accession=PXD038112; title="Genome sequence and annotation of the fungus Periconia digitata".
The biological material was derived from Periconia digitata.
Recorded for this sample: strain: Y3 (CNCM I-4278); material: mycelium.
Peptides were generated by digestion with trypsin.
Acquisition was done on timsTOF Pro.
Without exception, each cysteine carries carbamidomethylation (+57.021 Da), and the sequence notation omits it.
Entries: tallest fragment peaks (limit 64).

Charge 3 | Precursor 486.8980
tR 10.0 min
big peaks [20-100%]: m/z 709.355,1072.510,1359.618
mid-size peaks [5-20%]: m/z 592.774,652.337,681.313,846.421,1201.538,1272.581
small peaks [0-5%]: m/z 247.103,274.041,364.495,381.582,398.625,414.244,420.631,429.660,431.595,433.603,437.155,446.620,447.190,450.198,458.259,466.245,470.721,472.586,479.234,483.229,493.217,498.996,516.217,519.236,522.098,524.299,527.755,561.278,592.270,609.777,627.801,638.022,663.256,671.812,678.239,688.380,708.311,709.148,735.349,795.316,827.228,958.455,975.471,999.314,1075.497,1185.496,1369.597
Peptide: VSAEPEHGSVQYR
Estimated probability: 99%
Modifications: none | Elemental formula: C62H95N19O22 | Calculated mass: 1457.6899 Da | Mass error: -12.1 ppm | Intensity explained: 78% | Cleavages seen: 9 of 12 | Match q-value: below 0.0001 | From protein: ferric-chelate reductase (NADPH) (PDIGIT_LOCUS12395, A0A9W4XP79) | Location: 536-548 | Precursor neutral mass: 1457.672 Da | Stretches of unproven order: S9-V10, Q11-R13
Annotation: 466.245 (y3), 652.337 (y5), 709.355 (y6), 846.421 (y7), 975.471 (y8), 1072.510 (y9), 1201.538 (y10), 1272.581 (y11), 1359.618 (y12), 958.455 (y8-NH3), 479.234 (y8-H2O^2+), 527.755 (y9-H2O^2+), 592.270 (y10-H2O^2+), 592.774 (y10-NH3^2+), 627.801 (y11-H2O^2+), 671.812 (y12-NH3^2+)